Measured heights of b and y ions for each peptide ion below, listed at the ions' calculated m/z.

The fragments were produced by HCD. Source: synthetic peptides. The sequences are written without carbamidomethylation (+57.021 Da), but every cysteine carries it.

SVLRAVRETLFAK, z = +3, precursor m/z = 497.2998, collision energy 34
m/z: 147.113 Int.: 46 "y1" | m/z: 187.108 Int.: 5 "b2" | m/z: 218.150 Int.: 17 "y2"
m/z: 365.218 Int.: 3 "y3" | m/z: 391.753 Int.: 4 "b7^2" | m/z: 456.275 Int.: 4 "b8^2"
m/z: 478.302 Int.: 1 "y4" | m/z: 482.285 Int.: 1 "y8^2" | m/z: 506.799 Int.: 14 "b9^2"
m/z: 517.803 Int.: 2 "y9^2" | m/z: 527.330 Int.: 4 "b5" | m/z: 563.341 Int.: 48 "b10^2"
m/z: 579.350 Int.: 2 "y5" | m/z: 626.398 Int.: 1 "b6" | m/z: 636.875 Int.: 100 "b11^2"
m/z: 652.396 Int.: 2 "y11^2" | m/z: 672.393 Int.: 79 "b12^2" | m/z: 708.393 Int.: 1 "y6"

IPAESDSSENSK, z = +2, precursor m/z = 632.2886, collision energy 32
m/z: 147.113 Int.: 2 "y1" | m/z: 211.144 Int.: 7 "b2" | m/z: 234.145 Int.: 3 "y2"
m/z: 282.181 Int.: 3 "b3" | m/z: 348.188 Int.: 5 "y3" | m/z: 411.224 Int.: 2 "b4"
m/z: 477.230 Int.: 2 "y4" | m/z: 564.262 Int.: 3 "y5" | m/z: 575.747 Int.: 100 "y11^2"
m/z: 651.294 Int.: 9 "y6" | m/z: 766.321 Int.: 6 "y7" | m/z: 853.353 Int.: 19 "y8"
m/z: 982.396 Int.: 23 "y9" | m/z: 1053.433 Int.: 32 "y10" | m/z: 1150.486 Int.: 12 "y11"

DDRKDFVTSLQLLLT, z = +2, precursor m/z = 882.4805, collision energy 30
m/z: 120.066 Int.: 1 "y1" | m/z: 233.150 Int.: 13 "y2" | m/z: 346.234 Int.: 2 "y3"
m/z: 387.162 Int.: 4 "b3" | m/z: 438.714 Int.: 1 "b7^2" | m/z: 459.318 Int.: 1 "y4"
m/z: 489.238 Int.: 1 "b8^2" | m/z: 515.257 Int.: 4 "b4" | m/z: 532.754 Int.: 4 "b9^2"
m/z: 589.296 Int.: 17 "b10^2" | m/z: 630.284 Int.: 11 "b5" | m/z: 653.325 Int.: 80 "b11^2"
m/z: 709.867 Int.: 100 "b12^2" | m/z: 766.409 Int.: 49 "b13^2" | m/z: 777.353 Int.: 10 "b6"
m/z: 822.951 Int.: 12 "b14^2" | m/z: 876.421 Int.: 21 "b7" | m/z: 977.469 Int.: 12 "b8"
m/z: 1064.501 Int.: 4 "b9" | m/z: 1177.585 Int.: 14 "b10" | m/z: 1305.643 Int.: 16 "b11"
m/z: 1418.727 Int.: 13 "b12" | m/z: 1531.812 Int.: 7 "b13"

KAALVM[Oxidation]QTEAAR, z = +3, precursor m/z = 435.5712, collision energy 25
m/z: 175.119 Int.: 8 "y1" | m/z: 200.139 Int.: 4 "b2" | m/z: 242.168 Int.: 2 "b5^2"
m/z: 246.156 Int.: 8 "y2" | m/z: 271.176 Int.: 6 "b3" | m/z: 274.145 Int.: 4 "y5^2"
m/z: 315.686 Int.: 33 "b6^2" | m/z: 317.193 Int.: 39 "y3" | m/z: 338.175 Int.: 2 "y6^2"
m/z: 379.715 Int.: 2 "b7^2" | m/z: 384.261 Int.: 24 "b4" | m/z: 411.692 Int.: 14 "y7^2"
m/z: 430.239 Int.: 31 "b8^2" | m/z: 446.236 Int.: 84 "y4" | m/z: 461.227 Int.: 3 "y8^2"
m/z: 483.329 Int.: 100 "b5" | m/z: 530.279 Int.: 1 "b10^2" | m/z: 547.283 Int.: 69 "y5"
m/z: 553.287 Int.: 5 "y10^2" | m/z: 630.364 Int.: 27 "b6" | m/z: 675.342 Int.: 47 "y6"
m/z: 758.423 Int.: 11 "b7" | m/z: 822.377 Int.: 5 "y7" | m/z: 859.471 Int.: 3 "b8"

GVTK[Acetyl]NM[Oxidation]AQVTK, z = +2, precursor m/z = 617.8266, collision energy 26
m/z: 147.113 Int.: 11 "y1" | m/z: 157.097 Int.: 6 "b2" | m/z: 248.160 Int.: 20 "y2"
m/z: 258.145 Int.: 6 "b3" | m/z: 347.229 Int.: 19 "y3" | m/z: 489.258 Int.: 10 "y8^2"
m/z: 539.782 Int.: 100 "y9^2" | m/z: 546.325 Int.: 7 "y5" | m/z: 693.360 Int.: 8 "y6"
m/z: 807.403 Int.: 41 "y7" | m/z: 888.424 Int.: 6 "b8" | m/z: 977.508 Int.: 11 "y8"
m/z: 987.493 Int.: 9 "b9" | m/z: 1078.556 Int.: 14 "y9"

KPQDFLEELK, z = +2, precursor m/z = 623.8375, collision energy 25
m/z: 147.113 Int.: 34 "y1" | m/z: 226.155 Int.: 17 "b2" | m/z: 260.197 Int.: 63 "y2"
m/z: 354.214 Int.: 5 "b3" | m/z: 389.239 Int.: 12 "y3" | m/z: 429.721 Int.: 2 "b7^2"
m/z: 469.241 Int.: 11 "b4" | m/z: 494.243 Int.: 8 "b8^2" | m/z: 511.264 Int.: 2 "y8^2"
m/z: 518.282 Int.: 6 "y4" | m/z: 550.785 Int.: 3 "b9^2" | m/z: 559.790 Int.: 100 "y9^2"
m/z: 616.309 Int.: 5 "b5" | m/z: 631.366 Int.: 4 "y5" | m/z: 729.393 Int.: 9 "b6"
m/z: 778.435 Int.: 16 "y6" | m/z: 858.436 Int.: 19 "b7" | m/z: 893.461 Int.: 13 "y7"
m/z: 987.478 Int.: 71 "b8" | m/z: 1021.520 Int.: 22 "y8" | m/z: 1100.562 Int.: 35 "b9"
m/z: 1118.573 Int.: 61 "y9"

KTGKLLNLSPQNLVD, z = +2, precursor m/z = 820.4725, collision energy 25
m/z: 230.150 Int.: 2 "b2" | m/z: 233.113 Int.: 5 "y2" | m/z: 287.171 Int.: 1 "b3"
m/z: 346.197 Int.: 2 "y3" | m/z: 415.266 Int.: 5 "b4" | m/z: 460.240 Int.: 2 "y4"
m/z: 528.350 Int.: 4 "b5" | m/z: 590.856 Int.: 4 "b11^2" | m/z: 641.434 Int.: 12 "b6"
m/z: 647.878 Int.: 29 "b12^2" | m/z: 685.352 Int.: 27 "y6" | m/z: 704.420 Int.: 100 "b13^2"
m/z: 753.954 Int.: 98 "b14^2" | m/z: 755.477 Int.: 5 "b7" | m/z: 756.425 Int.: 2 "y14^2"
m/z: 772.384 Int.: 16 "y7" | m/z: 868.561 Int.: 20 "b8" | m/z: 885.468 Int.: 2 "y8"
m/z: 955.594 Int.: 29 "b9" | m/z: 999.511 Int.: 3 "y9" | m/z: 1112.595 Int.: 1 "y10"
m/z: 1180.705 Int.: 7 "b11" | m/z: 1294.748 Int.: 3 "b12" | m/z: 1410.795 Int.: 1 "y13"
m/z: 1511.843 Int.: 1 "y14"